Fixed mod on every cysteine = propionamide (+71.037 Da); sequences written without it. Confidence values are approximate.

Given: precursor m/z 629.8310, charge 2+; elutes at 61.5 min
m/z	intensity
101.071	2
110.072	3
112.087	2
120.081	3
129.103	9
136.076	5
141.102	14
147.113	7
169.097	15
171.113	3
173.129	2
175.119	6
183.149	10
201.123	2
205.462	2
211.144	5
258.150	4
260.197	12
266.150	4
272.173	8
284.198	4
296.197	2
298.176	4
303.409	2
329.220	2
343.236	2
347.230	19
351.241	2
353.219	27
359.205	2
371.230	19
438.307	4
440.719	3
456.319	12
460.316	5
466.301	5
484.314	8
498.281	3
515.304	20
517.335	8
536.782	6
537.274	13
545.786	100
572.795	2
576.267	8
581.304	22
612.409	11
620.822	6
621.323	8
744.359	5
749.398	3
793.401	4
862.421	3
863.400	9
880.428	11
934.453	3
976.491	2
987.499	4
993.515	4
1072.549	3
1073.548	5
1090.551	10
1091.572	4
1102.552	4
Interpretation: PAPLSYDSRPR
Confidence: 0.99
Other contenders: n/a
Calculated monoisotopic mass: 1257.6466 Da
Mass error: +0.7 ppm
Intensity explained: 63%
Bonds covered: 8 of 10
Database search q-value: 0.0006
Source protein: Tight junction protein 1 (TJP1, Q07157)
Protein positions: 1135-1145
Organism: Homo sapiens
Measured neutral mass: 1257.647 Da
Termini: one end was not made by the enzyme
Residues whose order the peaks leave open: Y6-D7, S8-R9
Fragment matches:
- 112.087: imm(R-NH3)
- 136.076: imm(Y)
- 141.102: a2
- 169.097: b2
- 173.129: internal LS-CO
- 175.119: y1
- 183.149: internal PL-CO
- 201.123: internal LS
- 211.144: internal PL
- 266.150: b3
- 272.173: y2
- 298.176: internal PLS
- 440.719: y7++
- 498.281: y4-NH3
- 515.304: y4
- 536.782: y9-H2O++
- 537.274: y9-NH3++
- 545.786: y9++
- 572.795: y10-NH3++
- 576.267: internal PLSYD
- 581.304: y10++
- 620.822: p-H2O++
- 621.323: p-NH3++
- 744.359: b7
- 793.401: y6
- 862.421: y7-H2O
- 863.400: y7-NH3
- 880.428: y7
- 976.491: y8-NH3
- 987.499: b9
- 993.515: y8
- 1072.549: y9-H2O
- 1073.548: y9-NH3
- 1090.551: y9

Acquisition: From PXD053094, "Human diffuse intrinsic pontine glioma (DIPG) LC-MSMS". Sample organism: Homo sapiens. The sample: material: anti-Flag immunoprecipitate from whole-cell lysate; extract: Flag affinity pull-down, SDS-PAGE gel bands. The proteins had been digested by trypsin. Instrument = Q Exactive HF; fragmentation = HCD.